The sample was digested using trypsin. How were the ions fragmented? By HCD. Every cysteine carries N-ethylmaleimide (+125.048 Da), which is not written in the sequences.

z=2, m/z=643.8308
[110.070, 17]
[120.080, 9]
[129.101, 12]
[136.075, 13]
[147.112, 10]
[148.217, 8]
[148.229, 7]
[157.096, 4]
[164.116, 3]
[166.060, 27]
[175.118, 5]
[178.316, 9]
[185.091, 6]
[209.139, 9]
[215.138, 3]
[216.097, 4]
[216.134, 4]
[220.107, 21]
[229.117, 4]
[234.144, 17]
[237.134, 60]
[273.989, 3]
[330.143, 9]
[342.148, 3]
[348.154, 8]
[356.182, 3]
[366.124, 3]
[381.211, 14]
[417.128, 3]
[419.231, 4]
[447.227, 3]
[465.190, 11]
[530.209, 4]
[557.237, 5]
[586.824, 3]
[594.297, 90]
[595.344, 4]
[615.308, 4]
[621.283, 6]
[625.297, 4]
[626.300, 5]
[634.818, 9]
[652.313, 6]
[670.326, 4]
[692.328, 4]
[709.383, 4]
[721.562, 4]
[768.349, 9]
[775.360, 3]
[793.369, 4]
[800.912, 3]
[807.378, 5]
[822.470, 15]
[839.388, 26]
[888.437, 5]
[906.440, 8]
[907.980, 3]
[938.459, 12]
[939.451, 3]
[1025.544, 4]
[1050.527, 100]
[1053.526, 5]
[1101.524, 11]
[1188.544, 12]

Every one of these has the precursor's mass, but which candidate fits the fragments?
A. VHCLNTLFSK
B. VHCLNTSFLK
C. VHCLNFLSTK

Result: A, VHCLNTLFSK.

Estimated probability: 99%
Peaks accounted for: 1050.53 y8 | 594.30 y9++ | 237.13 b2 | 110.07 Imm-H | 234.14 y2 | 822.47 y7 | 381.21 y3 | 129.10 y1-H2O | 465.19 b3 | 147.11 y1 | 209.14 a2 | 634.82 precursor-H2O++ | 120.08 Imm-F | 906.44 b7 | 1053.53 b8 | 888.44 b7-H2O | 557.24 internal CLNT | 216.13 y2-H2O | 709.38 y6 | 216.10 internal NT | 595.34 y5 | 793.37 b6 | 342.15 internal CL | 215.14 internal TL | 775.36 b6-H2O | 366.12 internal HC